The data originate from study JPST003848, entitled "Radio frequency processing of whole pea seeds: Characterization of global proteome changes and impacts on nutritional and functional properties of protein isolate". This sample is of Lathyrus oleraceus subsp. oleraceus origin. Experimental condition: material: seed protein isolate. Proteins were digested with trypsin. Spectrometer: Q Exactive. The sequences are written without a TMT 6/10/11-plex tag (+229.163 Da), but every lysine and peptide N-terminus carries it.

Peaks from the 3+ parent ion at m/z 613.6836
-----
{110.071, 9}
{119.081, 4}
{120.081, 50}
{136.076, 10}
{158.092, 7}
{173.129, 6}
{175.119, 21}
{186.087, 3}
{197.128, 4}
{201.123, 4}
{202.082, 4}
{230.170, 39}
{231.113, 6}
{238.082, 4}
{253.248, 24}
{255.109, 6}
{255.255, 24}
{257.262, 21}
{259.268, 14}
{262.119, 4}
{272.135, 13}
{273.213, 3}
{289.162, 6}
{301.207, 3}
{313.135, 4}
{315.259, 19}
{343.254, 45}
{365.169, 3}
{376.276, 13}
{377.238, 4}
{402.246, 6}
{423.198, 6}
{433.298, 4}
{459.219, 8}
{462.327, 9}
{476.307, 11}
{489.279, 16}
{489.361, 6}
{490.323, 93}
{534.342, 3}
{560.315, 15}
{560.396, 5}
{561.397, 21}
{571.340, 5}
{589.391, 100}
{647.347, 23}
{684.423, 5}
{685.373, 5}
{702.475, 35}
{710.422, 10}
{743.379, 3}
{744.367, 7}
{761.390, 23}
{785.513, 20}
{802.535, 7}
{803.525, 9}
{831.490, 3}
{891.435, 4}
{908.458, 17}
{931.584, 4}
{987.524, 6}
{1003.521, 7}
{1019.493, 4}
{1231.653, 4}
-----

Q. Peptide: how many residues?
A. 14 residues long.

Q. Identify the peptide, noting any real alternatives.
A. IFVLTQFNSASLNR
Assignment confidence: 99%
Lower-ranked matches: none close

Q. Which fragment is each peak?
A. 175.119 y1 | 289.162 y2 | 402.246 y3 | 489.279 y4 | 560.315 y5 | 647.347 y6 | 761.390 y7 | 908.458 y8 | 343.254 b1 | 490.323 b2 | 589.391 b3 | 702.475 b4 | 803.525 b5 | 931.584 b6 | 158.092 y1-NH3 | 272.135 y2-NH3 | 743.379 y7-H2O | 744.367 y7-NH3 | 891.435 y8-NH3 | 1019.493 y9-NH3 | 785.513 b5-H2O | 315.259 a1 | 462.327 a2 | 561.397 a3 | 173.129 SL-CO internal | 201.123 SL internal | 202.082 NS internal | 262.119 FN internal | 120.081 imm. F | 230.170 tag ion